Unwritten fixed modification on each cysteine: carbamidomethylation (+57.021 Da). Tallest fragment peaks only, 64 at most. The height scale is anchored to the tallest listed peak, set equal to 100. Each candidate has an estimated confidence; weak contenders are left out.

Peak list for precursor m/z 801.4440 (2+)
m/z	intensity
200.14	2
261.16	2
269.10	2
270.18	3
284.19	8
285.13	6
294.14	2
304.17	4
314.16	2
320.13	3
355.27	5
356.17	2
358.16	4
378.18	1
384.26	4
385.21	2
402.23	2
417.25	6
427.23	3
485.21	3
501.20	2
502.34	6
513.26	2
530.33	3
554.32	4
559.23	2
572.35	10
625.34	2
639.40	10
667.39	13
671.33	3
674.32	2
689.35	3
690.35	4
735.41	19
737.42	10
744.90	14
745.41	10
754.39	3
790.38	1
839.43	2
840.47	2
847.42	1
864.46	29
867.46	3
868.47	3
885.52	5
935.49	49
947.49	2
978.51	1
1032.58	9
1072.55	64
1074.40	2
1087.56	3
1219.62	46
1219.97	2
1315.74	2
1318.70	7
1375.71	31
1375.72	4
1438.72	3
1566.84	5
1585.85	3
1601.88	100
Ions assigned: 572.35 -> y5+, 735.41 -> y6+, 864.46 -> y7+, 935.49 -> y8+, 1072.55 -> y9+, 1219.62 -> y10+, 1318.70 -> y11+, 1375.71 -> y12+, 744.90 -> y13++, 284.19 -> b3+, 530.33 -> b5+, 667.39 -> b6+, 1087.56 -> b10+, 385.21 -> y3-NH3+, 847.42 -> y7-NH3+, 502.34 -> a5+, 639.40 -> a6+, 1601.88 -> prec+, 270.18 -> int(IGV), 285.13 -> int(FH), 356.17 -> int(FHA), 417.25 -> int(IGVF), 501.20 -> int(HAEY)
Proposed peptide: LIGVFHAEYGLLNR
Confidence: 0.99
Could also be: nothing close
Mods: none; Calculated mass: 1600.8726 Da; Error: +0.6 ppm; Matched intensity: 77%; Protein match: Nipsnap homolog 3A (Nipsnap3a, B1AWZ3); Protein positions: 180-193; Species: Mus musculus; Residues the ladder does not order: L11-R14

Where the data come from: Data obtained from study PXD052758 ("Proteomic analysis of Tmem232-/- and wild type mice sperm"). Sample origin: Mus musculus. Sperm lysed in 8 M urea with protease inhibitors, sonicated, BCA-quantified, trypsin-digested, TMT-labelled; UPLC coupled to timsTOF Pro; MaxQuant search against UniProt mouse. Sample conditions: material: sperm from caudal epididymis; time: 8 weeks old; multiplexed genotypes: Tmem232 knockout and wild type. The digesting enzyme was trypsin. Mass spectrometer: timsTOF Pro. The software merged each recognised isotope cluster into one peak at charge 1.